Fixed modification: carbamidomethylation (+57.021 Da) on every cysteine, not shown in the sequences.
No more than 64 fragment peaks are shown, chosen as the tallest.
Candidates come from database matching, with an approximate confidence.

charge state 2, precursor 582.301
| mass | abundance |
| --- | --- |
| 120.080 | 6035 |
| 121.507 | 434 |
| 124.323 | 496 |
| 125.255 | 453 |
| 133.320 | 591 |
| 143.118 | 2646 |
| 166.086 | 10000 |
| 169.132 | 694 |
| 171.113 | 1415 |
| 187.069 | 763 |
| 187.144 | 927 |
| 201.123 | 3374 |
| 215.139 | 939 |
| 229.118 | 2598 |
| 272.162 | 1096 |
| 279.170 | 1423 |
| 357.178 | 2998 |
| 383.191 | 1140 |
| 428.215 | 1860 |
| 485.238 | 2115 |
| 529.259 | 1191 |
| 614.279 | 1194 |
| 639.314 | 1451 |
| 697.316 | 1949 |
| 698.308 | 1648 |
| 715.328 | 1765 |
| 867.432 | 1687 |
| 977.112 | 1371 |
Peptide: DLQAGETIGLF
Certainty: 0.99
PTMs: none
Molecular formula: C52H82N12O18
Monoisotopic mass: 1162.5870 Da
Explained intensity: 84%
Backbone bonds with an ion: 8 of 10
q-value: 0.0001
Precursor neutral mass: 1162.587 Da
Cleavage: one end was not made by the enzyme
Order not shown by the fragments: D1-L2, I8-G9
Peak assignments:
m/z 120.080: Imm-F
m/z 143.118: int IG-CO
m/z 166.086: y1
m/z 171.113: int IG
m/z 187.144: int TI-CO
m/z 201.123: a2
m/z 215.139: int TI
m/z 229.118: b2
m/z 272.162: int TIG
m/z 279.170: y2
m/z 357.178: b3
m/z 428.215: b4
m/z 485.238: b5
m/z 614.279: b6
m/z 697.316: b7-H2O
m/z 698.308: b7-NH3
m/z 715.328: b7
m/z 867.432: b9-H2O

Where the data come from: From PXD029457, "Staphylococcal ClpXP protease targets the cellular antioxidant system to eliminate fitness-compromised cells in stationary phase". The sample analysed here came from Staphylococcus aureus. The digesting enzyme was trypsin. MS instrument: Orbitrap Fusion Lumos.